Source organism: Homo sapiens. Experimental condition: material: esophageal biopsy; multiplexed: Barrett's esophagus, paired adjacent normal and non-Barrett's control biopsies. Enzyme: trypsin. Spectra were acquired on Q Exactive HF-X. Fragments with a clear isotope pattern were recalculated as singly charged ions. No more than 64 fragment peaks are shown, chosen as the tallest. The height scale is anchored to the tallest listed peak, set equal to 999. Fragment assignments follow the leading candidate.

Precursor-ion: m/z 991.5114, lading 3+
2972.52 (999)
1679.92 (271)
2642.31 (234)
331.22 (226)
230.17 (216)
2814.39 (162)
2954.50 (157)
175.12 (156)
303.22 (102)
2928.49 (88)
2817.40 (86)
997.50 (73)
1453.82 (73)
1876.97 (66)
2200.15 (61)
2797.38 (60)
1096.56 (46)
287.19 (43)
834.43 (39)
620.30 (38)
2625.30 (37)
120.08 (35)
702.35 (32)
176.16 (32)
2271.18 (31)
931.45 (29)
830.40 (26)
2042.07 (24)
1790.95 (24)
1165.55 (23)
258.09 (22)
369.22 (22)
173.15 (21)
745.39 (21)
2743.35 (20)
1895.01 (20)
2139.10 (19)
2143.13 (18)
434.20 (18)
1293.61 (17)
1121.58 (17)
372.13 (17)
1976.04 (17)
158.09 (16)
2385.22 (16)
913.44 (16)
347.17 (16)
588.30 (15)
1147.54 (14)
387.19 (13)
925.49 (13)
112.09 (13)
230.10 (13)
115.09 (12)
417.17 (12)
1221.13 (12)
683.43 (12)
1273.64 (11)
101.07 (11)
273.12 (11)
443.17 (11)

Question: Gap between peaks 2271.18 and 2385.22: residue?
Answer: A gap of 114.04 fits asparagine (N), residue mass 114.04.

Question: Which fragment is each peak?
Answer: y1 175.12 | y3 347.17 | y4 434.20 | y6 620.30 | y8 834.43 | y9 997.50 | y10 1096.56 | y11 1453.82 | y13 1679.92 | y15 1895.01 | y16 2042.07 | y17 2143.13 | y18 2200.15 | y19 2271.18 | y20 2385.22 | y22 2642.31 | b1 331.22 | b3 588.30 | b4 702.35 | b6 830.40 | b7 931.45 | b9 1165.55 | b10 1293.61 | b13 1876.97 | b14 1976.04 | b15 2139.10 | y1-NH3 158.09 | y2-NH3 273.12 | y4-NH3 417.17 | y14-NH3 1790.95 | y22-NH3 2625.30 | b7-H2O 913.44 | b9-H2O 1147.54 | a1 303.22 | precursor 2972.52 | int PC[+57.0215]-CO 230.10 | int PC[+57.0215] 258.09 | int PC[+57.0215]N 372.13 | int PC[+57.0215]NA 443.17 | int PEK[+229.1629]V 683.43 | immonium Q 101.07 | immonium R-NH3 112.09 | immonium F 120.08 | tag ion 230.17

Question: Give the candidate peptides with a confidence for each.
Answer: [+229.1629]-TPC[+57.0215]NAGTFSQPEK[+229.1629]VYTLSVSGDR (confidence 0.99)

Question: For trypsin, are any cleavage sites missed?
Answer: 1, after K13.

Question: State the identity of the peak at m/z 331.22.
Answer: For m/z 331.22, the assignment is b1: the first residue (T), charge 1+.

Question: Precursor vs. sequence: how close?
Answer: Computed m/z 991.5111, giving +0.3 ppm error.